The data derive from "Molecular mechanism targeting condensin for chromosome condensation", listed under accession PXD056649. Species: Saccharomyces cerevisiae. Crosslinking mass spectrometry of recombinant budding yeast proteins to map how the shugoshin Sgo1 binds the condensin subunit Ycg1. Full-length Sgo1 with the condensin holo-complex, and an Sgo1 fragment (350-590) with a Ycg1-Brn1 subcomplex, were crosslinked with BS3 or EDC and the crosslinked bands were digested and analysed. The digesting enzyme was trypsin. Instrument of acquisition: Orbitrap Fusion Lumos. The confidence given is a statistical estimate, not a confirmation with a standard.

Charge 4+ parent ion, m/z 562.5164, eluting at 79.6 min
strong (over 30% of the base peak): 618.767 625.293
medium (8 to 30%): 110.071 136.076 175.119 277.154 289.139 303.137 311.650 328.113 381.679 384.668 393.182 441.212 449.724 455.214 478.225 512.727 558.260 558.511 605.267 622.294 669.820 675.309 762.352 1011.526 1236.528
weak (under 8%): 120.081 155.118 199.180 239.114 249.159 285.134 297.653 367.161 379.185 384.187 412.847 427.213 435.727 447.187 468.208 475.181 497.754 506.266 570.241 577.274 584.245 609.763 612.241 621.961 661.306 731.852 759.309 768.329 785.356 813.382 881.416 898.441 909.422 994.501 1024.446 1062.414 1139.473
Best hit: [Delta:H(2)C(2)]-KNDTHYLLPDDFHFSTDR, 90%
Mods: an acetaldehyde adduct on the N-terminus
Calculated monoisotopic mass: 2246.0392 Da
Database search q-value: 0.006
Organism: Saccharomyces cerevisiae
Order not shown by the fragments: N2-D3, T4-H5, S15-D17
Explained peaks: immonium H at 110.071; immonium F at 120.081; immonium Y at 136.076; b1 at 155.118; y1 at 175.119; internal-TH at 239.114; internal-YL-28 at 249.159; internal-YL at 277.154; internal-FH at 285.134; b5-17(2+) at 303.137; b5(2+) at 311.650; internal-PDD at 328.113; b3-17 at 367.161; y6(2+) at 381.679; b3 at 384.187; b6-17(2+) at 384.668; b6(2+) at 393.182; y10(3+) at 412.847; b7-17(2+) at 441.212; b7(2+) at 449.724; y7(2+) at 455.214; b4-17 at 468.208; internal-PDDF at 475.181; y4 at 478.225; b8-17(2+) at 497.754; b8(2+) at 506.266; y8(2+) at 512.727; parent-17(4+) at 558.260; parent-17(4+) isotope at 558.511; y9(2+) at 570.241; b5-17 at 605.267; y10-18(2+) at 609.763; internal-PDDFH at 612.241; y10(2+) at 618.767; y15(3+) at 621.961; b5 at 622.294; y5 at 625.293; b11-17(2+) at 661.306; b11(2+) at 669.820; y11(2+) at 675.309; y12(2+) at 731.852; internal-PDDFHF at 759.309; y6 at 762.352; b6-17 at 768.329; b6 at 785.356; y13(2+) at 813.382; b7-17 at 881.416; b7 at 898.441; y7 at 909.422; b8-17 at 994.501; b8 at 1011.526; y8 at 1024.446; y9 at 1139.473; y10 at 1236.528